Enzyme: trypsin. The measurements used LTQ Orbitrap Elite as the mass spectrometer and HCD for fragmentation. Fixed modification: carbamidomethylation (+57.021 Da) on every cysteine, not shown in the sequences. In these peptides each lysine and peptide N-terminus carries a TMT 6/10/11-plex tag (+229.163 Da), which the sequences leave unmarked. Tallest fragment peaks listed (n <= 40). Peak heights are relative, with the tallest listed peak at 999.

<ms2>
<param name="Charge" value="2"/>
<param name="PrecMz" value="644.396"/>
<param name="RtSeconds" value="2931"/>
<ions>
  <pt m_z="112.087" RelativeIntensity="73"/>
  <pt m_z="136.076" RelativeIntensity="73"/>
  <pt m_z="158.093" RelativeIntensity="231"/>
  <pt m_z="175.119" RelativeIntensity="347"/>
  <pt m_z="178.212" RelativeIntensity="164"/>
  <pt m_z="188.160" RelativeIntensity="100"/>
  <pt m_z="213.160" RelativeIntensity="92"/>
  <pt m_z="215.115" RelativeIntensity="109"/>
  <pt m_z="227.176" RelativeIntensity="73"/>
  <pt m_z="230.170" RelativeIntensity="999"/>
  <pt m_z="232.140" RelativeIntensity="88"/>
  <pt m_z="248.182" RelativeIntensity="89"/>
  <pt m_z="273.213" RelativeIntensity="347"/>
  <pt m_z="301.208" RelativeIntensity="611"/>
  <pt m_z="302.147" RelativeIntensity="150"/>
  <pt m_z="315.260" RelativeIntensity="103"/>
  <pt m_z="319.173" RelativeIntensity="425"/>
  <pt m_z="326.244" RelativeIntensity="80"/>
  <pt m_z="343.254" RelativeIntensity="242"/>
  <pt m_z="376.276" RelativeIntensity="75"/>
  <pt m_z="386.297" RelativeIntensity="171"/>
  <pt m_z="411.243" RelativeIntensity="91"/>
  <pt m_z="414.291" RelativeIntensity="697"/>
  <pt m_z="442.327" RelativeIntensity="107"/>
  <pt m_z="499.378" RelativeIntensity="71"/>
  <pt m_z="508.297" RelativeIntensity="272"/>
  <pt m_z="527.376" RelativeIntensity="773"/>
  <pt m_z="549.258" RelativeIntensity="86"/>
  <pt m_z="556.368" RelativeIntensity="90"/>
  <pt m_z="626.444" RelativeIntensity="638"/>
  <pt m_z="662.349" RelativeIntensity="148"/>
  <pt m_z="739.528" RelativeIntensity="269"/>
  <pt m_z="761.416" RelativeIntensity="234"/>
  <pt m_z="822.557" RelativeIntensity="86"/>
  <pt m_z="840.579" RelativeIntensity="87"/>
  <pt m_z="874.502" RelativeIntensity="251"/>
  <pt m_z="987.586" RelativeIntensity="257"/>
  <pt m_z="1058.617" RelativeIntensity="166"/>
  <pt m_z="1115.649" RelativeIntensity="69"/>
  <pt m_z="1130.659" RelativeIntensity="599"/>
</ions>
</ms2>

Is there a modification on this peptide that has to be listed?
None.

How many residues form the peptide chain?
Length: 10 residues.

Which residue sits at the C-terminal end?
R, that is, arginine.

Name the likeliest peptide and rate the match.
ALIVLTESGR (confident, 99%)

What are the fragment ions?
whole tag at 230.17; b3 at 527.38; b2 at 414.29; b4 at 626.44; b1 at 301.21; y3 at 319.17; a1 at 273.21; y1 at 175.12; b5 at 739.53; y9 at 987.59; y8 at 874.50; y7 at 761.42; y1-NH3 at 158.09; a2 at 386.30; y3-NH3 at 302.15; y6 at 662.35; y2-NH3 at 215.12; int IV at 213.16; y2 at 232.14; b6 at 840.58; y5 at 549.26; int LIV at 326.24; int LI at 227.18; immonium R-NH3 at 112.09; a3 at 499.38

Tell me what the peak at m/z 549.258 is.
m/z: 549.258 | Ion: y5 | Description: the last 5 residues (TESGR), charge 1+

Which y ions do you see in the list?
y1, y2, y3, y5, y6, y7, y8 and y9.

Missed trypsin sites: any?
No missed sites.